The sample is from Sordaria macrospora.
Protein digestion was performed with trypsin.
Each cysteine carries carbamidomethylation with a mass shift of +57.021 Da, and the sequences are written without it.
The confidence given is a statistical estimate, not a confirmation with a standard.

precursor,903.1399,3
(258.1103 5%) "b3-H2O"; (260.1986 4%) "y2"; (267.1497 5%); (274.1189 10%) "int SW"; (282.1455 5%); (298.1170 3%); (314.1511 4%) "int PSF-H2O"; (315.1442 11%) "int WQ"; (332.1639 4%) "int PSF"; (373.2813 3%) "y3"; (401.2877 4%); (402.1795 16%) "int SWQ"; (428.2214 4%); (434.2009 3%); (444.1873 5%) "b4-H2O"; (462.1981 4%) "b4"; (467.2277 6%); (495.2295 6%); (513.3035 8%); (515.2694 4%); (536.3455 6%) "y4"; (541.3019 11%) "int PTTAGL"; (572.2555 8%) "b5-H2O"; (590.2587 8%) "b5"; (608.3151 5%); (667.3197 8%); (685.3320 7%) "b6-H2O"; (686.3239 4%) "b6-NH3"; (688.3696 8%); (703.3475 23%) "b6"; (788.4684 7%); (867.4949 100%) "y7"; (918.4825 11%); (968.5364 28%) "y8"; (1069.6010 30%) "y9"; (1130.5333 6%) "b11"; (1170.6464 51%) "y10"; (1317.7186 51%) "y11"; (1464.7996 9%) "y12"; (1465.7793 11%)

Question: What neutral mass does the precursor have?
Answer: Computed: 2706.398 Da. Method: (m/z − 1.00728) × 3.

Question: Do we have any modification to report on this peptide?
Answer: Modifications to report: none.

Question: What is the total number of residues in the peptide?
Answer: Peptide length = 24 residues.

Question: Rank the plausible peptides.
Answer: STSWQIPTTAGLFFTTTPSFYLLK (confidence 0.99)

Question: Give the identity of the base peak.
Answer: What appears at m/z 867.4949 is y7, namely the last 7 residues (PSFYLLK), charge 1+.

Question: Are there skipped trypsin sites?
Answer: None were missed.